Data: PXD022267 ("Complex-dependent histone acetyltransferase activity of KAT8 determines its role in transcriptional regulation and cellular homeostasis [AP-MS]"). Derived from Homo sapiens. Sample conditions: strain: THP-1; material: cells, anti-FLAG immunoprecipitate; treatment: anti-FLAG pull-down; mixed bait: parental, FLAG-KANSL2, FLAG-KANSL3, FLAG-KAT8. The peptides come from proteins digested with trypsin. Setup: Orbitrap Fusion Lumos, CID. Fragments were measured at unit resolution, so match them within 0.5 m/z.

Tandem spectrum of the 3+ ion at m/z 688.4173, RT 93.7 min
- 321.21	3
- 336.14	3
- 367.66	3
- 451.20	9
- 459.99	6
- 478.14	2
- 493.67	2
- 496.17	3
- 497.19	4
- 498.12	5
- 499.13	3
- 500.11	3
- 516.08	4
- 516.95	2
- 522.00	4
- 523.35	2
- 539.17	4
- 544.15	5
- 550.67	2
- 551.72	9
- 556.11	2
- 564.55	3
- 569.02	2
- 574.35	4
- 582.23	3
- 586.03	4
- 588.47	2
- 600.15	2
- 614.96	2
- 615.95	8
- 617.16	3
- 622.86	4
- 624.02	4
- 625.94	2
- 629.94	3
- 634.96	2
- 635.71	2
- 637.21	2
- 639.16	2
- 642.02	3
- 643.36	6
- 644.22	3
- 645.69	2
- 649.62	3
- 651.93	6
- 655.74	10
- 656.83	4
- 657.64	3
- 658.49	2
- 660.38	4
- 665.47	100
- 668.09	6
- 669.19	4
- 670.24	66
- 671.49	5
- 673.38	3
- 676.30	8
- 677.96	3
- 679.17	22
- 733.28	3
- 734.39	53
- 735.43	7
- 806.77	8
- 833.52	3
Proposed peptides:
1) [TMTpro]-IVGLSSLGAQVPDAK[TMTpro] (confidence 0.80)
Precursor neutral mass: 2062.230 Da
Fragment matches:
  665.47 b11²⁺
  734.39 y4
  451.20 y1
  551.72 b9²⁺
  806.77 b14²⁺
  615.95 b10²⁺
  735.43 y4 M+1
  574.35 b3